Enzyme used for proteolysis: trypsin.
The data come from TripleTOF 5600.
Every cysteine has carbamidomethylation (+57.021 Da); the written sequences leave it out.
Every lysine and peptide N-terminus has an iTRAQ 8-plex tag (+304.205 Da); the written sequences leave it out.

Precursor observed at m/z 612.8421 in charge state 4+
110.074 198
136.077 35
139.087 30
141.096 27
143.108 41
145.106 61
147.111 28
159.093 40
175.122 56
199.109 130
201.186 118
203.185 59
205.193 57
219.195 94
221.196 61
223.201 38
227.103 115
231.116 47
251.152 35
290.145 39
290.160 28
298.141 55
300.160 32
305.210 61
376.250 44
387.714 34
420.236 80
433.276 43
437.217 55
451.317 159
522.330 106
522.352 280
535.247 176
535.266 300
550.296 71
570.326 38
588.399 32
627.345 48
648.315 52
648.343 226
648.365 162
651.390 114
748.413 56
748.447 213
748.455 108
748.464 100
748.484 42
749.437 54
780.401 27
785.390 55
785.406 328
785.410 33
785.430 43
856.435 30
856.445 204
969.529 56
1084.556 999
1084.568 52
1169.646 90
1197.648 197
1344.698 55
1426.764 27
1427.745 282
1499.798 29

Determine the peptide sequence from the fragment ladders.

Precursor: m/z 612.8421; charge: 4+; neutral mass: 2447.339 Da.

From the C-terminus, the y series, with water plus one proton (19.018) as its origin:
y1 451.317: +432.299 = K(+304.21)
y2 522.352: +71.035 = A
y3 651.390: +129.038 = E
y4 748.447: +97.057 = P
What is left from the last y ion to MH+: 1699.90 = a stretch of undetermined residues

b series, read from the N-terminus, beginning at a proton (1.007):
b1 420.236: +419.229 = D with the terminal +304.21
b2 535.266: +115.030 = D
b3 648.343: +113.077 = L/I
b4 785.410: +137.067 = H
b5 856.445: +71.035 = A
b6 969.529: +113.084 = L/I
b7 1084.556: +115.027 = D
b8 1197.648: +113.092 = L/I
b9 1344.698: +147.050 = F

Given the precursor mass, the b ion at 1344.698 and the y ion at 748.447 break bonds that are 356.21 apart: a stretch of undetermined residues

These singly charged ions give only part of the sequence: DDLHALDLF[356.21]PEAK. Mass does not tell L from I, so L stands for either.

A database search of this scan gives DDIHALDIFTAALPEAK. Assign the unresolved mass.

- TAAL: calculated 356.206, observed 356.21
The peptide's calculated mass is 2447.352 Da.

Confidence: very strong, 99%
Annotation:
451.32 y1
522.35 y2
651.39 y3
748.45 y4
420.24 b1
535.27 b2
648.34 b3
785.41 b4
856.45 b5
969.53 b6
1084.56 b7
1197.65 b8
1344.70 b9
1427.75 b10-H2O
1169.65 a8
199.11 int(PE-CO)
227.10 int(PE)
251.15 int(IH)
298.14 int(PEA)
110.07 immonium H
305.21 whole tag